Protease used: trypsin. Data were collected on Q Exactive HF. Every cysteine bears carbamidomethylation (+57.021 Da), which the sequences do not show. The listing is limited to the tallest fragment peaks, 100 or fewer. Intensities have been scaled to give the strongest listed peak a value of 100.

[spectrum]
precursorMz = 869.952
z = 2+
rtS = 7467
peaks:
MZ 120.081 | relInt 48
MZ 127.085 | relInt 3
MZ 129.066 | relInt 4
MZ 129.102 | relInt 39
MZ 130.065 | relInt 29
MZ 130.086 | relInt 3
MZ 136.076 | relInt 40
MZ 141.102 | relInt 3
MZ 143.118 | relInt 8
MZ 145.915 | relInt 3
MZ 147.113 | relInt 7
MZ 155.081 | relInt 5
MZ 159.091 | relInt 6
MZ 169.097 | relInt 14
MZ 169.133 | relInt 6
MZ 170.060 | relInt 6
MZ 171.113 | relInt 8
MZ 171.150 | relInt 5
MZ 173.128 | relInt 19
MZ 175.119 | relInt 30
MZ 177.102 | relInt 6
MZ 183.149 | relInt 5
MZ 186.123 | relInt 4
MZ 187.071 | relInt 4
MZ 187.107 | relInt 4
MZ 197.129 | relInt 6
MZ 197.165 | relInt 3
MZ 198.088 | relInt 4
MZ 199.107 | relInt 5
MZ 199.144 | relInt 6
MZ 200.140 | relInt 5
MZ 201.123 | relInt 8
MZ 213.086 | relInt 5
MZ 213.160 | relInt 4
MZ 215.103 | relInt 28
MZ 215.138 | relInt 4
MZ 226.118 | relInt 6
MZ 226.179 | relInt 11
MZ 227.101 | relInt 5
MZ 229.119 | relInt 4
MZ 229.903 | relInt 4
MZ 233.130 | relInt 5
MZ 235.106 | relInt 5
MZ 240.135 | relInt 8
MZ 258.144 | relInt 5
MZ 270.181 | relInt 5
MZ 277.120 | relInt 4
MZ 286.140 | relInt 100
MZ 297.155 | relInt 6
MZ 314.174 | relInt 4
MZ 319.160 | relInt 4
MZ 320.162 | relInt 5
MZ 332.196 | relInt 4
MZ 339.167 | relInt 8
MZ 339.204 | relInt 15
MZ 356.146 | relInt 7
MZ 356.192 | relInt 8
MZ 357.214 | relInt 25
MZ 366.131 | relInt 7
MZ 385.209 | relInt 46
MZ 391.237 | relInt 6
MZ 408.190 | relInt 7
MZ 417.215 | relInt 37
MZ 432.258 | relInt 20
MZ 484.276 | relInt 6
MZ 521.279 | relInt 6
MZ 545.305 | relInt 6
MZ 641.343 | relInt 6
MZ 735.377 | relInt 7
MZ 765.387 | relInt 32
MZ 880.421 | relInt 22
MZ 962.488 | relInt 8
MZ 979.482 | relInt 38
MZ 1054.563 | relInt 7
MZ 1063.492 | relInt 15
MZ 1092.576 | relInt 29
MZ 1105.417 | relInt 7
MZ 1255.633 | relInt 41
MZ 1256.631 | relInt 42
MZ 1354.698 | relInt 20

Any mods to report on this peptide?
No, nothing to report.

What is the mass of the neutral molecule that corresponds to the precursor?
1737.889 Da, from (m/z − 1.00728) × 2.

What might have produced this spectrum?
VDAVVYLVDAFDKER
Match confidence: confident
Other candidates: none found

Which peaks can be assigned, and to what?
175.119 [y1+] | 432.258 [y3+] | 765.387 [y6+] | 880.421 [y7+] | 979.482 [y8+] | 1092.576 [y9+] | 1255.633 [y10+] | 1354.698 [y11+] | 215.103 [b2+] | 286.140 [b3+] | 385.209 [b4+] | 484.276 [b5+] | 187.107 [a2+] | 258.144 [a3+] | 357.214 [a4+] | 143.118 [int. AV-CO] | 171.113 [int. AV] | 171.150 [int. VV-CO] | 187.071 [int. DA] | 199.144 [int. VV] | 213.160 [int. LV] | 270.181 [int. AVV] | 120.081 [imm F] | 136.076 [imm Y] | 1256.631 [y10+ M+1]

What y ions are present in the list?
y1, y3, y6, y7, y8, y9, y10 and y11.

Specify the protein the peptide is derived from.
small monomeric GTPase (LOC100499682, I1MGG9), residues 88 to 102 (shared; other genes: 5).